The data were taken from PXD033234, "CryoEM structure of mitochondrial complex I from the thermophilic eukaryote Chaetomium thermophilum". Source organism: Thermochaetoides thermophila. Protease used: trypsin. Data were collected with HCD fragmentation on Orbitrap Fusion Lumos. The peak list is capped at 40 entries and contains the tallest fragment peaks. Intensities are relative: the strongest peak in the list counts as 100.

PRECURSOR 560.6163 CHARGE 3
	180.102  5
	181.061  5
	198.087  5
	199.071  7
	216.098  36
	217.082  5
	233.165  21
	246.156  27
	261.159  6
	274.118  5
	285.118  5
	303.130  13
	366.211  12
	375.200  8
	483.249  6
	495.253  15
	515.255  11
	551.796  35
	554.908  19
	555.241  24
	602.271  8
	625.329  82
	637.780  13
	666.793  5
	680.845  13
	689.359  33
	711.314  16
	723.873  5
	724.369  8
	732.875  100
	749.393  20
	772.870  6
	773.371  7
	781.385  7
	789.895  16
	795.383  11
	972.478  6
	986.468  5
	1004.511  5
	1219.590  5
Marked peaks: 246.156 y2 +AR, 375.200 y3 +E, 366.211 y6^2 +LRS, 495.253 y8^2 +EE, 551.796 y9^2 +I, 625.329 y10^2 +F, 689.359 y11^2 +Q, 732.875 y12^2 +S, 789.895 y13^2 +N, 216.098 b2 +TN, 303.130 b3 +S, 972.478 y8-17, 680.845 y11-17^2, 723.873 y12-18^2, 781.385 y13-17^2, 198.087 b2-18, 199.071 b2-17, 285.118 b3-18, 217.082 internal-SE, 233.165 internal-FI-28, 261.159 internal-FI, 724.369 y12-18^2 iso1
ID: TNSQFIEELRSEAR
Posterior probability: 0.99
Other candidates: -
Modifications: none | Monoisotopic mass: 1678.8275 Da | Share of listed intensity explained: 72% | Species: Chaetomium thermophilum | Observed mass: 1678.827 Da | Stretches of unproven order: L9-S11, A13-R14